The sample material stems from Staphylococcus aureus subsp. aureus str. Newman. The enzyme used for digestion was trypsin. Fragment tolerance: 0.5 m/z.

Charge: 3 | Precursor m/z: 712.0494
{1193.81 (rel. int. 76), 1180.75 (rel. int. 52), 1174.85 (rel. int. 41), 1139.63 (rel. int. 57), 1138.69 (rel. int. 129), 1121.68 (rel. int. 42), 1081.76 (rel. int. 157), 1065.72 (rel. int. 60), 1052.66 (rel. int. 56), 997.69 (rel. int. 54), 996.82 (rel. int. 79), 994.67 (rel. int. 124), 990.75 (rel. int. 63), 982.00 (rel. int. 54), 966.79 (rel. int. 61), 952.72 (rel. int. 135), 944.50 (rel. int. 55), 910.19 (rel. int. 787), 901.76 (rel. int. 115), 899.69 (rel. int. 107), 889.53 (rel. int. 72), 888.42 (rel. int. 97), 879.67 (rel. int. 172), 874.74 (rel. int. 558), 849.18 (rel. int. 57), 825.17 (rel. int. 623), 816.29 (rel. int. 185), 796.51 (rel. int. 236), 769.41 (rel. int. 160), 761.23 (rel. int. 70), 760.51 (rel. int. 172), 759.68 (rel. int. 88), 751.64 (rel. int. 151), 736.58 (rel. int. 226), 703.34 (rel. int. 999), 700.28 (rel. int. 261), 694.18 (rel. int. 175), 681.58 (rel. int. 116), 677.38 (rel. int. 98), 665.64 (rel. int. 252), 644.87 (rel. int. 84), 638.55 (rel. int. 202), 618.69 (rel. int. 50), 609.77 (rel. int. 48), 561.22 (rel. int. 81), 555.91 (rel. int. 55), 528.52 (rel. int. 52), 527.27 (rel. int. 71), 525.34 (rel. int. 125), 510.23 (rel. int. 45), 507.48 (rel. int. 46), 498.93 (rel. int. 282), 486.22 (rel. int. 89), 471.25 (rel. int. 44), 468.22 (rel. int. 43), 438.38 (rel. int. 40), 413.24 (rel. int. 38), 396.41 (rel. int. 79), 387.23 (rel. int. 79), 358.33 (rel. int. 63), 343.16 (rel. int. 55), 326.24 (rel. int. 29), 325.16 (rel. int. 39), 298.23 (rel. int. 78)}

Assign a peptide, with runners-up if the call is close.
DSIAVESAK[Label:13C(6)15N(2)]DNPYANLIAVK[Label:13C(6)15N(2)]
Match confidence: 0.99

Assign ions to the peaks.
y17^2 = 910.19, y15^2 = 825.17, y16^2 = 874.74, y9^2 = 498.93, b13^2 = 700.28, y6 = 665.64, y7 = 736.58, y15-H2O^2 = 816.29, y14^2 = 760.51, y14-H2O^2 = 751.64, b11 = 1138.69, y12^2 = 681.58, y8 = 899.69, b5 = 486.22, y18^3 = 644.87, y9 = 996.82, b4 = 387.23, b3-H2O = 298.23, b19^2 = 990.75, y18^2 = 966.79, b16^2 = 849.18, b11 iso1 = 1139.63, y10^2 = 555.91, y9 iso1 = 997.69, b12^2 = 618.69, b11-NH3 = 1121.68, y4 = 438.38

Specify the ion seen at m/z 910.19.
It is y17^2 at m/z 910.19: the last 17 residues (AVESAKDNPYANLIAVK), charge 2+.